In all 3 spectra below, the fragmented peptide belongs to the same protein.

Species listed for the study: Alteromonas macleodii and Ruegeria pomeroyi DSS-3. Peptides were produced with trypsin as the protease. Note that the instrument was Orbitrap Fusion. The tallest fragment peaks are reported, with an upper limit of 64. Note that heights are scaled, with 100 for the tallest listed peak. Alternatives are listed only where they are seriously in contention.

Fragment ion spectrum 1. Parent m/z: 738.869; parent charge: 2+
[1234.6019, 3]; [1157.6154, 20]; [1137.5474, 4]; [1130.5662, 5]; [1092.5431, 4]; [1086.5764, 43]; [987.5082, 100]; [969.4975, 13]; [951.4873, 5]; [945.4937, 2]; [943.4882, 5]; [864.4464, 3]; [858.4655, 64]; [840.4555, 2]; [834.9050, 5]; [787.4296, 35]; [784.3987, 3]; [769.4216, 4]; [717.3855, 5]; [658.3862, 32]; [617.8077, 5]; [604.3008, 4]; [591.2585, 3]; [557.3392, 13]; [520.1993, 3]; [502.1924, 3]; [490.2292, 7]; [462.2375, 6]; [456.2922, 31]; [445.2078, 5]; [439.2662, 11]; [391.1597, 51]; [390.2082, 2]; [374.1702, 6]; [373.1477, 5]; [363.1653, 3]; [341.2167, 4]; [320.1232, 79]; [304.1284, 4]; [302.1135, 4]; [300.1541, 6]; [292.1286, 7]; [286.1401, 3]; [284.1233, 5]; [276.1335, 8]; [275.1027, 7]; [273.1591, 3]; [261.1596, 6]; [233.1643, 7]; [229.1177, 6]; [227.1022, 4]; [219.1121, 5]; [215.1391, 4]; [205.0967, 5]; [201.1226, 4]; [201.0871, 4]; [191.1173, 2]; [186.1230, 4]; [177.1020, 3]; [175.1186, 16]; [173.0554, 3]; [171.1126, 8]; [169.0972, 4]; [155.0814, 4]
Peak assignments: 175.1186 (y1), 456.2922 (y4), 557.3392 (y5), 658.3862 (y6), 787.4296 (y7), 858.4655 (y8), 987.5082 (y9), 1086.5764 (y10), 1157.6154 (y11), 173.0554 (b2), 320.1232 (b3), 391.1597 (b4), 490.2292 (b5), 439.2662 (y4-NH3), 769.4216 (y7-H2O), 840.4555 (y8-H2O), 969.4975 (y9-H2O), 302.1135 (b3-H2O), 373.1477 (b4-H2O), 292.1286 (a3), 363.1653 (a4), 169.0972 (internal PA), 171.1126 (internal AV), 177.1020 (internal GF-CO), 191.1173 (internal FA-CO), 201.0871 (internal EA), 201.1226 (internal VE-CO), 205.0967 (internal GF), 219.1121 (internal FA), 229.1177 (internal VE), 276.1335 (internal GFA), 300.1541 (internal AVE)
First choice: DGFAVEAETTPALR
Confidence in the match: 99%

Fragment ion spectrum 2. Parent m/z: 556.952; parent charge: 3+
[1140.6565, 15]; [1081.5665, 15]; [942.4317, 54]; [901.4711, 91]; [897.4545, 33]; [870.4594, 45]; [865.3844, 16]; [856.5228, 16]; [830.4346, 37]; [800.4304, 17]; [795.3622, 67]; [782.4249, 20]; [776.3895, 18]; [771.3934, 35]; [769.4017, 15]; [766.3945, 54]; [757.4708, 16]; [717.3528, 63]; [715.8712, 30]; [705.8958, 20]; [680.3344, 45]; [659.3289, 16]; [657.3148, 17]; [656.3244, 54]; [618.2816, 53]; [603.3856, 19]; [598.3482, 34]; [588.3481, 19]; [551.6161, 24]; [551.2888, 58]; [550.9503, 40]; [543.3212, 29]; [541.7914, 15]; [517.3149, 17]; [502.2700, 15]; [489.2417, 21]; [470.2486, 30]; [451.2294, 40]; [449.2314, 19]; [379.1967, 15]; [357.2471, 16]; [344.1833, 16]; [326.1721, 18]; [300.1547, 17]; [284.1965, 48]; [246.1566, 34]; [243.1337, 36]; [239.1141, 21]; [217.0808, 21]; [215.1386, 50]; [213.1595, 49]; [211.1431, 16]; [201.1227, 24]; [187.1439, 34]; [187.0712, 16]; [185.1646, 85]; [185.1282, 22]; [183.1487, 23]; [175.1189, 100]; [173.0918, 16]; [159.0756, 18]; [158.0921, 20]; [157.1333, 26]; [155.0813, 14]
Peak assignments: 175.1189 (y1), 451.2294 (y3), 776.3895 (y6), 502.2700 (y8^2), 659.3289 (y11^2), 715.8712 (y12^2), 766.3945 (y13^2), 239.1141 (b2), 551.2888 (b5), 158.0921 (y1-NH3), 550.9503 (prec-H2O^3), 326.1721 (internal PLD)
First choice: HTLAQDRAPLDFER
Confidence in the match: 99%

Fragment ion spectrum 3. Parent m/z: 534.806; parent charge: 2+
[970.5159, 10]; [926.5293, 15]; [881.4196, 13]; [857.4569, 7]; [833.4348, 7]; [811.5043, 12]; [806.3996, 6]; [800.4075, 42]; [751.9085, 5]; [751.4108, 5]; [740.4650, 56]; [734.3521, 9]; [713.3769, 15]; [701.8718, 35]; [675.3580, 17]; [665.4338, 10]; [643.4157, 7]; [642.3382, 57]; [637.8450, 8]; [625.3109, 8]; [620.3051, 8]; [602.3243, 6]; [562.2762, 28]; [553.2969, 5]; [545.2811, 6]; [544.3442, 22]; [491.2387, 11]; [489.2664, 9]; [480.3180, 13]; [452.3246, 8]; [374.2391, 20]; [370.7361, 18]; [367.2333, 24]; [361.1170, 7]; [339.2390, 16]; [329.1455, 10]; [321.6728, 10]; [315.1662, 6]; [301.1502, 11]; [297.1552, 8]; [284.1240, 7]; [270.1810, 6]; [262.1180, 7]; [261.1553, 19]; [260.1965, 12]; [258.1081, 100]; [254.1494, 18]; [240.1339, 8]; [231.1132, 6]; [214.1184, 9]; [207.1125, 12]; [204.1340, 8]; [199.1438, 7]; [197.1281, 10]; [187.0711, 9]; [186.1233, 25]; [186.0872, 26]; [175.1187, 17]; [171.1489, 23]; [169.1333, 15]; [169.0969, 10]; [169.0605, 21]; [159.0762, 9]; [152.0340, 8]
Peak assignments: 204.1340 (y2), 261.1553 (y3), 374.2391 (y4), 544.3442 (y6), 643.4157 (y7), 740.4650 (y8), 370.7361 (y8^2), 811.5043 (y9), 926.5293 (y10), 258.1081 (b3), 329.1455 (b4), 186.1233 (y2-H2O), 301.1502 (a4), 254.1494 (internal PVG), 270.1810 (internal VGL), 284.1240 (internal DAP), 367.2333 (internal PVGL), 480.3180 (internal PVGLL)
First choice: AADAPVGLLGKG
Confidence in the match: 99%
Likely co-fragmented peptide: GQFNMNDLK, 2+, precursor 533.75. Ions: 186.0872 (b2), 260.1965 (y2), 489.2664 (y4), 620.3051 (y5), 734.3521 (y6), 881.4196 (y7)

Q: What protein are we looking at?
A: Uncharacterized protein (SPO3221, Q5LNI3, Ruegeria pomeroyi).

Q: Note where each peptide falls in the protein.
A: DGFAVEAETTPALR (44-57), HTLAQDRAPLDFER (91-104), AADAPVGLLGKG (105-116).

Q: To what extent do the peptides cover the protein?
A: A total of 40 of 116 residues (34%).